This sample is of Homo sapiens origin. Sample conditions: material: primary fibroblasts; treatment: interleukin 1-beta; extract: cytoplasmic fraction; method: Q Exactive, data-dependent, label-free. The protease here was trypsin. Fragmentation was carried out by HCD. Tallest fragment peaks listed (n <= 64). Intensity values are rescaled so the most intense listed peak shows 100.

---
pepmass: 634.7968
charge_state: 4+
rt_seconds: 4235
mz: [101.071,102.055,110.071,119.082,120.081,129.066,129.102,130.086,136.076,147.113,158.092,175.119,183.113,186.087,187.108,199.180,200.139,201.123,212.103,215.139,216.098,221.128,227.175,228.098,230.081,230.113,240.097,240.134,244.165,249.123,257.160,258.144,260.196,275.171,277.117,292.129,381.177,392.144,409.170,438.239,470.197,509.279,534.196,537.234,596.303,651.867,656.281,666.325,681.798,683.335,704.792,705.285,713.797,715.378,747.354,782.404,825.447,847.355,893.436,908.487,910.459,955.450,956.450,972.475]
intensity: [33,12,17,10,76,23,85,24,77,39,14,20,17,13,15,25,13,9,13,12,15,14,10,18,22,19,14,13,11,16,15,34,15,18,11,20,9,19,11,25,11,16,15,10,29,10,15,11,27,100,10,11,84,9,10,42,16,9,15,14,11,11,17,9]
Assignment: DRM[Oxidation]DKNASTFEDVTQVSSAYQK
Estimated confidence: 99%
Modifications: oxidation on M3
Molecular formula: C105H166N30O41S
Calculated monoisotopic mass: 2535.1547 Da
Precursor mass error: +1.3 ppm
Explained intensity: 70%
Backbone bonds with an ion: 10 of 21
From protein: Src substrate cortactin (CTTN, Q14247)
Protein positions: 315-336
Species: Homo sapiens
Order taken from the database: D1-D4, K5-E11, V13-T14, S18-A19
Peak assignments: 147.11 y1+ | 275.17 y2+ | 438.24 y3+ | 596.30 y5+ | 683.34 y6+ | 782.40 y7+ | 910.46 y8+ | 534.20 b4+ | 656.28 b11++ | 713.80 b12++ | 129.10 y1-H2O+ | 130.09 y1-NH3+ | 257.16 y2-H2O+ | 258.14 y2-NH3+ | 893.44 y8-NH3+ | 470.20 b4-CH4SO+ | 704.79 b12-H2O++ | 705.29 b12-NH3++ | 158.09 int(NA-CO) | 183.11 int(VT-H2O) | 186.09 int(NA) | 187.11 int(VS) | 201.12 int(VT) | 212.10 int(TQ-H2O) | 221.13 int(TF-CO) | 230.11 int(TQ) | 249.12 int(TF) | 277.12 int(FE) | 292.13 int(YQ) | 392.14 int(FED) | 409.17 int(SSAY) | 101.07 Imm-Q | 102.06 Imm-E | 120.08 Imm-F | 136.08 Imm-Y